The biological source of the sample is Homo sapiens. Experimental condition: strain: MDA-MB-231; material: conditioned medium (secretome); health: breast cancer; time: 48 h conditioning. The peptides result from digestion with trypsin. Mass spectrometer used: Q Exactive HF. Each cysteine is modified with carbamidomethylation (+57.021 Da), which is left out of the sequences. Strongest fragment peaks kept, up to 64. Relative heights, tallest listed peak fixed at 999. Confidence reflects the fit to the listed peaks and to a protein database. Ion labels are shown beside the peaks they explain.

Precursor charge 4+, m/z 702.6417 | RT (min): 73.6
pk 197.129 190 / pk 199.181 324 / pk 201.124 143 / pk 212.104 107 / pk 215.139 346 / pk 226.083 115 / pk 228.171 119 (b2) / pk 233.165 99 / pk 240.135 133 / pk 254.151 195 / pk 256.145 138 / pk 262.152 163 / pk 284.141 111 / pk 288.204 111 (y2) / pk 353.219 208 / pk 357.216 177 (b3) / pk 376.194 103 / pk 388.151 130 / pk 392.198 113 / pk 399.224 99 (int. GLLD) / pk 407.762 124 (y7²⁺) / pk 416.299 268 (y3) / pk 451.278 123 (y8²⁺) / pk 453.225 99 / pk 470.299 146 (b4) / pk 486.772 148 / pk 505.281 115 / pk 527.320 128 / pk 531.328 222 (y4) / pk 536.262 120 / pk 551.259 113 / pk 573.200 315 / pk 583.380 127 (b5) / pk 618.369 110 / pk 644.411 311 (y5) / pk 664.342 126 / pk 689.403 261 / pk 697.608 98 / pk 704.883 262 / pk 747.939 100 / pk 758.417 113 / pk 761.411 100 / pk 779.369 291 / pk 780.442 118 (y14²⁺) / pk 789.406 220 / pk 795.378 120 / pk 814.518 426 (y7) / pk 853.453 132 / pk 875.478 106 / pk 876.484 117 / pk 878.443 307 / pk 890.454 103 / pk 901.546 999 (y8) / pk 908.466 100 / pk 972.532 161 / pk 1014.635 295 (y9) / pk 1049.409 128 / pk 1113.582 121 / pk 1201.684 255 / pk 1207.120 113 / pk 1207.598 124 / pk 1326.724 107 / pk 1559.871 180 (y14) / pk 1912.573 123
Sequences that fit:
#1 VKELLVDCYKPTEAFISGLLDKIR, confident, 99%
Modifications: only the fixed ones | Calculated monoisotopic mass: 2806.5303 Da | Cleavages seen: 12 of 23 | Residues the ladder does not order: V1-K2, V6-K10, P11-F15, G18-L19, I23-R24